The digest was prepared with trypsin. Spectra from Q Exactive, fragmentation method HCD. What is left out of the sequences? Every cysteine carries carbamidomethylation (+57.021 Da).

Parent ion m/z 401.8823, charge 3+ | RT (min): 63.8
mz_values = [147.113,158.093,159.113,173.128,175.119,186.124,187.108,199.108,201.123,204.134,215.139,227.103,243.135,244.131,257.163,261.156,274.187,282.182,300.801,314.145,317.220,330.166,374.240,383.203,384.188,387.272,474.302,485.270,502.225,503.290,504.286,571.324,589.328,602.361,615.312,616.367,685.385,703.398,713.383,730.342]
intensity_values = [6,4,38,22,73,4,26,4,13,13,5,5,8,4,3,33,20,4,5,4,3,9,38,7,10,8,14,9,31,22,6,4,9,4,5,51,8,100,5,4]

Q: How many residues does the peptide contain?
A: Residues: 10.

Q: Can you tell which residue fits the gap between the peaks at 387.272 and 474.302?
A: The residue mass of serine (S) is 87.032, which matches the gap of 87.030.

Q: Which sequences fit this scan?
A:
1. TREDLDSLVR [very strong]

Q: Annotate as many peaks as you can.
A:
- 175.119: y1 +R
- 274.187: y2 +V
- 387.272: y3 +L
- 474.302: y4 +S
- 589.328: y5 +D
- 502.225: b4
- 615.312: b5 +L
- 730.342: b6 +D
- 158.093: y1-17
- 257.163: y2-17
- 571.324: y5-18
- 685.385: y6-17

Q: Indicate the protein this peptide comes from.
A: L-xylulose reductase (Dcxr, Q920P0), residues 40 to 49.